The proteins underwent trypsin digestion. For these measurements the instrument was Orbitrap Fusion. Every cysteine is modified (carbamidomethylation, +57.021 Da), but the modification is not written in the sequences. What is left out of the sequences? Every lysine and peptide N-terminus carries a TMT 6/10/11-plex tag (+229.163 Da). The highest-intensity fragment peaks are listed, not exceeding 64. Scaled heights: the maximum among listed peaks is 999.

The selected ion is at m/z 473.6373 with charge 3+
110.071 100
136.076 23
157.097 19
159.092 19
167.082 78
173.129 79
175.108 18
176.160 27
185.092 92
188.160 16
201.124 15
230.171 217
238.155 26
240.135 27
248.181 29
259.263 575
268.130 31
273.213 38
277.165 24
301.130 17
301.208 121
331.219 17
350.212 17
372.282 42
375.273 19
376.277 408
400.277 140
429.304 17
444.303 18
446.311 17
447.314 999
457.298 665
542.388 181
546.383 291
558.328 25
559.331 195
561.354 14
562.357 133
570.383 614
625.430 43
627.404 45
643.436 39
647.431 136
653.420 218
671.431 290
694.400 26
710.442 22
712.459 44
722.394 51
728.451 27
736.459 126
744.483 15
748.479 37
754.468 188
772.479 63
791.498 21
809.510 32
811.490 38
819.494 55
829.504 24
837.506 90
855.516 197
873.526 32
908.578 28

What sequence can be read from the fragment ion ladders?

Precursor (3+) at m/z 473.6373: neutral mass 1417.890 Da.

Reading from the C-terminal end, the y series starts at water plus a proton (19.018):
y1 376.277: +357.259 = K(+229.16)
y2 447.314: +71.037 = A
y3 546.383: +99.069 = V
y4 647.431: +101.048 = T
y5 748.479: +101.048 = T
Last y ion to MH+: 670.42 = a gap of unknown composition

b series, read from the N-terminus, beginning at a proton (1.007):
b1 301.208: +300.201 = A with the terminal +229.16
b2 400.277: +99.069 = V
b3 457.298: +57.021 = G
b4 570.383: +113.085 = L/I
b5 671.431: +101.048 = T
b6 772.479: +101.048 = T
b7 873.526: +101.047 = T
Mass difference, last b ion to MH+ minus H2O: 527.36 = a gap of unknown composition

The matched sequence, AVGLTTTVAK, has a theoretical mass of 1417.891 Da. These steps cannot tell L from I.

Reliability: 99%
Labelled peaks: 447.31 y2, 457.30 b3, 570.38 b4, 376.28 y1, 546.38 y3, 671.43 b5, 653.42 b5-H2O, 230.17 intact tag, 855.52 b7-H2O, 754.47 b6-H2O, 542.39 a4, 400.28 b2, 647.43 y4, 301.21 b1, 173.13 int(TV-CO), 772.48 b6, 372.28 a2, 643.44 a5, 273.21 a1, 748.48 y5, 873.53 b7, 157.10 int(VG), 429.30 a3, 744.48 a6, 201.12 int(TV)